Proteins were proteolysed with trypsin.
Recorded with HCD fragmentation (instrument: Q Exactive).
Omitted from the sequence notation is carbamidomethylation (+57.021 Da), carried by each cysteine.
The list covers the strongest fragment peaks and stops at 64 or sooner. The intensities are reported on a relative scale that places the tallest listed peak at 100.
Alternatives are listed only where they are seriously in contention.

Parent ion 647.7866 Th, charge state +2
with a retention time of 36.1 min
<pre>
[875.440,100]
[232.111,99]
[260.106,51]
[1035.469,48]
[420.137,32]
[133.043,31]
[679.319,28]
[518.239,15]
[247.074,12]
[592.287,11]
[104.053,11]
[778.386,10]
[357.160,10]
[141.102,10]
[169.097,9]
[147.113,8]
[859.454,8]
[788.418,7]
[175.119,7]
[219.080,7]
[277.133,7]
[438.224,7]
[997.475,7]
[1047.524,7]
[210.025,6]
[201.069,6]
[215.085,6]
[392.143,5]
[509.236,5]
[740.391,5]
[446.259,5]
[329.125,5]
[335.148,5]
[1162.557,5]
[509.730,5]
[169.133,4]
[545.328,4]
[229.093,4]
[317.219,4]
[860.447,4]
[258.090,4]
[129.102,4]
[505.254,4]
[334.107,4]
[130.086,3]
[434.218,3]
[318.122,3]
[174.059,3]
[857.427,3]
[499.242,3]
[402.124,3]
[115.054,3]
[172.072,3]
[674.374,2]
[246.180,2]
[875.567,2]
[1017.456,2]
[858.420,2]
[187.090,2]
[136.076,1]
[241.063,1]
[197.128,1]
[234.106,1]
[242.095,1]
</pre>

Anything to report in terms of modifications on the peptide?
The answer is no.

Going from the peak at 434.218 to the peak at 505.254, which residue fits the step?
The peaks are 71.036 apart, matching alanine (A) with residue mass 71.037.

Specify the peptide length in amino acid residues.
Residue count: 11.

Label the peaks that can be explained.
133.043 -> a1, 169.133 -> PV-CO internal, 175.119 -> y1, 197.128 -> PV internal, 232.111 -> a2, 242.095 -> b2-H2O, 258.090 -> CP internal, 260.106 -> b2, 318.122 -> y2-NH3, 335.148 -> y2, 357.160 -> VCP internal, 392.143 -> a3, 402.124 -> b3-H2O, 420.137 -> b3, 434.218 -> y3, 438.224 -> y8²⁺, 505.254 -> y4, 509.236 -> y9-H2O²⁺, 509.730 -> y9-NH3²⁺, 518.239 -> y9²⁺, 592.287 -> y5, 679.319 -> y6, 778.386 -> y7, 857.427 -> y8-H2O, 858.420 -> y8-NH3, 875.440 -> y8, 1017.456 -> y9-H2O, 1035.469 -> y9

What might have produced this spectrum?
1. CVCPVSSAVCR (0.99)
Probably mixed in: MDSTANEVEAVK [z=2] - 147.113 -> y1, 246.180 -> y2, 247.074 -> b2, 317.219 -> y3, 334.107 -> b3, 446.259 -> y4, 545.328 -> y5, 674.374 -> y6, 788.418 -> y7, 859.454 -> y8, 1047.524 -> y10, 1162.557 -> y11